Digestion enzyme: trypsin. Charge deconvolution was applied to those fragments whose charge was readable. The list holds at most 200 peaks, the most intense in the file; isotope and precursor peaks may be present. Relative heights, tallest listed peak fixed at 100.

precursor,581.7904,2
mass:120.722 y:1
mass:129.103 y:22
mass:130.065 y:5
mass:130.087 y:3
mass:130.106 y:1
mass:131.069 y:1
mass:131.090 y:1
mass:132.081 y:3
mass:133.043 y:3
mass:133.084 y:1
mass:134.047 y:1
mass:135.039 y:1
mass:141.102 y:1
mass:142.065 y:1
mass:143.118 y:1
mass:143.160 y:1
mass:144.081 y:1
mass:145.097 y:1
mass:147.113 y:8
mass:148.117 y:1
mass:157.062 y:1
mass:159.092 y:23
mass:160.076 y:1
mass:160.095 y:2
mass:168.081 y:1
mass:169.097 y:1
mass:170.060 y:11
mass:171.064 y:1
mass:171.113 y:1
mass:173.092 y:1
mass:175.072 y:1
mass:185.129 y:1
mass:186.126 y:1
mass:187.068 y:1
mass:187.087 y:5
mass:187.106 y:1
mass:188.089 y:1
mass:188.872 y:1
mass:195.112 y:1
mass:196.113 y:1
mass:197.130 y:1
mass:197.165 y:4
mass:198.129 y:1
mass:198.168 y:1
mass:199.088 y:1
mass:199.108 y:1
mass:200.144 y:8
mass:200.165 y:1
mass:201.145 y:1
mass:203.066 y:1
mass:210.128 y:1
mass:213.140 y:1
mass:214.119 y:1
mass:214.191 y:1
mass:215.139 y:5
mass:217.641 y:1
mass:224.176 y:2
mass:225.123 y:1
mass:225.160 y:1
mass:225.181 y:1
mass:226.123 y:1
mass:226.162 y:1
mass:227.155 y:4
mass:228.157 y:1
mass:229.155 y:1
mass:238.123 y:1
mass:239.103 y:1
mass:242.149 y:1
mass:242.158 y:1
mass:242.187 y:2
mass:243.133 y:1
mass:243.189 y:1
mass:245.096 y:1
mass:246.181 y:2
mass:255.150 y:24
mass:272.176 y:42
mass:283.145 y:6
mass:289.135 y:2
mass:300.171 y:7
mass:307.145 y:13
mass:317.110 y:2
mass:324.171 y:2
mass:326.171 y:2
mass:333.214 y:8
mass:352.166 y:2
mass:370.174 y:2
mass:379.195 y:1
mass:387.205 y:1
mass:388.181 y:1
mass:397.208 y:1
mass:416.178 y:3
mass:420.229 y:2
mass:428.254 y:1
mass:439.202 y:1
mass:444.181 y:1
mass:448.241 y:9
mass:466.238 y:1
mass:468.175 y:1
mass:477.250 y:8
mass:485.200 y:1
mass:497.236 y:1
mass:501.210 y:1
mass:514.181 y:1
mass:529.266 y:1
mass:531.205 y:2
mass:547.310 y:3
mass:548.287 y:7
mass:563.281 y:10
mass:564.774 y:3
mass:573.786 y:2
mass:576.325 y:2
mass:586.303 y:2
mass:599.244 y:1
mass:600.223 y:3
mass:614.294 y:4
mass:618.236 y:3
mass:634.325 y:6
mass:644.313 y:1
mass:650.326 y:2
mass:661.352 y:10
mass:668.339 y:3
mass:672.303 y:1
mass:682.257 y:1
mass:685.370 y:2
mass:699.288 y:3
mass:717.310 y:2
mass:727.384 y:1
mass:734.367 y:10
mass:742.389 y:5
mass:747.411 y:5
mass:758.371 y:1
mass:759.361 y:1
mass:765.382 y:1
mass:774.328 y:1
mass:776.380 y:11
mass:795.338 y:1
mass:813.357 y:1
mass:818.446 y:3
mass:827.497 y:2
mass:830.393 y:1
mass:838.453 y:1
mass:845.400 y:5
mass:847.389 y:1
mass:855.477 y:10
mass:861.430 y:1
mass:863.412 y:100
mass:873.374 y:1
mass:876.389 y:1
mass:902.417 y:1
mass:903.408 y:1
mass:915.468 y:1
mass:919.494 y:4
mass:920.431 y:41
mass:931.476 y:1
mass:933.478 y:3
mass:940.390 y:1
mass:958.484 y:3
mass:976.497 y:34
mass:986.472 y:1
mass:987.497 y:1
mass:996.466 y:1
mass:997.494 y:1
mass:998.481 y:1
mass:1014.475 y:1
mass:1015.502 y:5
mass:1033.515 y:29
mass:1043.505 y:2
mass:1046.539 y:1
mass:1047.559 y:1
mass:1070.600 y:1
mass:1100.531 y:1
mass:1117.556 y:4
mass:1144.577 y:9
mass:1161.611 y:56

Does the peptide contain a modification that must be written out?
Modifications to report: none.

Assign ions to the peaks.
y_1 = 147.11 | y_2 = 246.18 | y_3 = 333.21 | y_4 = 448.24 | y_5 = 547.31 | y_6 = 661.35 | y_7 = 776.38 | y_8 = 863.41 | y_9 = 976.50 | b_2 = 300.17 | b_3 = 387.21 | y_1-H2O = 129.10 | y_1-NH3 = 130.09 | y_2-NH3 = 229.16 | y_7-H2O = 758.37 | y_7-NH3 = 759.36 | y_8-H2O = 845.40 | y_9-H2O = 958.48 | b_5-NH3 = 599.24 | a_2 = 272.18 | internal SD-CO = 175.07 | internal SD = 203.07 | internal NV = 214.12 | internal SDN = 317.11 | internal SDNV = 416.18 | imm. W = 159.09 | y_1-H2O 13C = 130.11 | y_1-NH3 13C = 131.09 | y_1 13C = 148.12 | imm. W 13C = 160.10

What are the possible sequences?
WLSDNVDSVK
Confidence: high
Competing matches: none

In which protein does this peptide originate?
Probable glycerol kinase (LOC113500107, A0A7E5W8T6, Trichoplusia ni), residues 157 to 166.

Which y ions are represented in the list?
y1, y2, y3, y4, y5, y6, y7, y8 and y9.

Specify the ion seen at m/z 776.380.
Ion: y_7. m/z: 776.380. Corresponds to the last 7 residues (DNVDSVK), charge 1+.